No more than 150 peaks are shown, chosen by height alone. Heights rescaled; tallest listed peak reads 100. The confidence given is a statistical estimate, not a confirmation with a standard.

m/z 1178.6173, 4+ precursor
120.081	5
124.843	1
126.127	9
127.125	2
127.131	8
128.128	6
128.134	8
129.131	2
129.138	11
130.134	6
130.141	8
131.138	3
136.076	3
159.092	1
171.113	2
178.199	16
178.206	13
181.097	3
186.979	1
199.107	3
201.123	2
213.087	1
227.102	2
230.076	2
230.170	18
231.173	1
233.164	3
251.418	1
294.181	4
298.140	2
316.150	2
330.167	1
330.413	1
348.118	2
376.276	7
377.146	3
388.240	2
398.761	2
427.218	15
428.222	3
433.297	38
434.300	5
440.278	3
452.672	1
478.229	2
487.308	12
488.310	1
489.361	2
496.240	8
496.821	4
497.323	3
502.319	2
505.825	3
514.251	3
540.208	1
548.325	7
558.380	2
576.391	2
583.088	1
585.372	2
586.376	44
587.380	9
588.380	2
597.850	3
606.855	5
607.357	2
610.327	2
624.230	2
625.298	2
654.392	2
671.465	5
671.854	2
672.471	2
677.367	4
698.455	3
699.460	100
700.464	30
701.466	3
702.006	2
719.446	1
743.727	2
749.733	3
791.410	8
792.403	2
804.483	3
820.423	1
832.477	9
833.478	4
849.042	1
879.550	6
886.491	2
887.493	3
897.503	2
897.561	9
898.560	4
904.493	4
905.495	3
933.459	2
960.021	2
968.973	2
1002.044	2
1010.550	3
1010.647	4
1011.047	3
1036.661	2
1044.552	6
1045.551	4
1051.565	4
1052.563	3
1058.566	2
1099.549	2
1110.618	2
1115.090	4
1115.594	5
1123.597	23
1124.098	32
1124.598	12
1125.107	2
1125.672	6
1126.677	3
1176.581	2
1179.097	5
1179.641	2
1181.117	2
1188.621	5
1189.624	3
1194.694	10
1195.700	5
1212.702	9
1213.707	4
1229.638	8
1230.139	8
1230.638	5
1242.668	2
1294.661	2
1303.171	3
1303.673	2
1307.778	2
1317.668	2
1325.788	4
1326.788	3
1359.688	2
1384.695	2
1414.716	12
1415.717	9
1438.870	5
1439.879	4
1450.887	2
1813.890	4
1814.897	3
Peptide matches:
#1 (+229.16)-GTVVIPTLDSLLFDNYEFPDPETFK(+229.16)PEHFLNEN(+0.98)GK(+229.16) 99%
Mods: a TMT 6/10/11-plex tag on the N-terminus, a TMT 6/10/11-plex tag on K25, deamidation on N33 and a TMT 6/10/11-plex tag on K35
Molecular formula: C210[13C]12H331N44[15N]3O65
Precursor mass error: +1.0 ppm
Cleavages seen: 27 of 34
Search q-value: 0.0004
Measured neutral mass: 4710.440 Da
Order not shown by the fragments: G1-T2, P6-T7, F13-E17, P21-E22
Fragment assignments: imm F 120.081 | reporter 126.127 | reporter 127.125 | reporter 127.131 | reporter 128.128 | reporter 128.134 | reporter 129.131 | reporter 129.138 | reporter 130.134 | reporter 130.141 | reporter 131.138 | imm Y 136.076 | internal-PT-CO 171.113 | internal-PT-H2O 181.097 | internal-PT 199.107 | internal-TV 201.123 | internal-PD 213.087 | internal-PE 227.102 | internal-DN 230.076 | intact tag 230.170 | intact tag+i 231.173 | internal-LDS-H2O 298.140 | internal-LDS 316.150 | internal-TLD 330.167 | y1 376.276 | internal-FDN 377.146 | b2 388.240 | internal-PTLD 427.218 | internal-PTLD+i 428.222 | y2 433.297 | y2+i 434.300 | b3 487.308 | b3+i 488.310 | internal-PTLDS 514.251 | internal-FDNY 540.208 | y3 548.325 | a4 558.380 | b4 586.376 | b4+i 587.380 | b4+2i 588.380 | a5 671.465 | a5+i 672.471 | y4 677.367 | b5 699.460 | b5+i 700.464 | b5+2i 701.466 | y5 791.410 | internal-PETFK(+229.16) 832.477 | internal-PETFK(+229.16)+i 833.478 | b7-H2O 879.550 | y11²⁺ 886.491 | b7 897.561 | b7+i 898.560 | y6 904.493 | y6+i 905.495 | y12²⁺ 960.021 | y13-NH3²⁺ 1002.044 | y13²⁺ 1010.550 | b8 1010.647 | y13²⁺+i 1011.047 | y7 1051.565 | y7+i 1052.563 | y15-NH3²⁺ 1115.090 | y15-NH3²⁺+i 1115.594 | y15²⁺ 1123.597 | y15²⁺+i 1124.098 | y15²⁺+2i 1124.598 | y15²⁺+3i 1125.107 | b9 1125.672 | b9+i 1126.677 | y16²⁺ 1181.117 | y8 1188.621 | y8+i 1189.624 | b10-H2O 1194.694 | b10-H2O+i 1195.700 | b10 1212.702 | b10+i 1213.707 | y17²⁺ 1229.638 | y17²⁺+i 1230.139 | y17²⁺+2i 1230.638 | y18-NH3²⁺ 1294.661 | y18²⁺ 1303.171 | y18²⁺+i 1303.673 | b11-H2O 1307.778 | y9 1317.668 | b11 1325.788 | b11+i 1326.788 | y10 1414.716 | y10+i 1415.717 | b12 1438.870 | b12+i 1439.879

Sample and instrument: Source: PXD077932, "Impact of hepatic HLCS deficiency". Source species: Mus musculus. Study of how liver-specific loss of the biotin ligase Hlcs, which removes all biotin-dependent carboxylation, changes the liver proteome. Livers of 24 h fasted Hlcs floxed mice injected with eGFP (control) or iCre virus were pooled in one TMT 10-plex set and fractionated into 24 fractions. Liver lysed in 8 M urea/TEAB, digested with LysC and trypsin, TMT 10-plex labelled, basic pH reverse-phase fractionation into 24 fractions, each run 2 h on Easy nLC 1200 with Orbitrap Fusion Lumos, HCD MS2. Recorded for this sample: run type: fraction series; material: liver; genotype: Hlcs floxed; time: 24 h fasted; tmt mix: eGFP-injected control and iCre-injected Hlcs liver knockout; fraction: 9. The sample was digested using trypsin. Spectra from Orbitrap Fusion Lumos, fragmentation method HCD.